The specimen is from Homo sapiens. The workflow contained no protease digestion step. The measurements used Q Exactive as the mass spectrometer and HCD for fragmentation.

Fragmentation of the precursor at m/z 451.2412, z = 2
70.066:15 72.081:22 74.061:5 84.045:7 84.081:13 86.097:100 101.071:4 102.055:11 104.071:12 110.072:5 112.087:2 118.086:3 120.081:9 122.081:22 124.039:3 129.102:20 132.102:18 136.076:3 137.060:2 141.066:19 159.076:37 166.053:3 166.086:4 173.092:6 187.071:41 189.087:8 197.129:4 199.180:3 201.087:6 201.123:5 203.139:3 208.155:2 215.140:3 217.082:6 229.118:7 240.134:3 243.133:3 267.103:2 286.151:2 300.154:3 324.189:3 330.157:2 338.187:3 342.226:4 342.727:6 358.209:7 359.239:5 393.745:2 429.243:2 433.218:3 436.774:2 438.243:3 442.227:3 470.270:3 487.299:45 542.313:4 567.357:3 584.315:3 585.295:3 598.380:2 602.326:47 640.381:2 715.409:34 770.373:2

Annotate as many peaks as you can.
imm E-H2O (84.045) | imm L/I (86.097) | imm Q (101.071) | imm E (102.055) | imm R-NH3 (112.087) | y1 (132.102) | a2 (159.076) | b2 (187.071) | internal LD-CO (201.123) | y2 (203.139) | internal EL-CO (215.140) | internal LD (229.118) | internal EL (243.133) | b3 (300.154) | y6^2 (358.209) | y3 (359.239) | y4-NH3 (470.270) | y4 (487.299) | y5-H2O (584.315) | y5-NH3 (585.295) | y5 (602.326) | y6 (715.409) | b7 (770.373)

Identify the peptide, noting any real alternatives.
GELDQRAL
Match confidence: 0.99

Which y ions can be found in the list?
y1, y2, y3, y4, y5 and y6.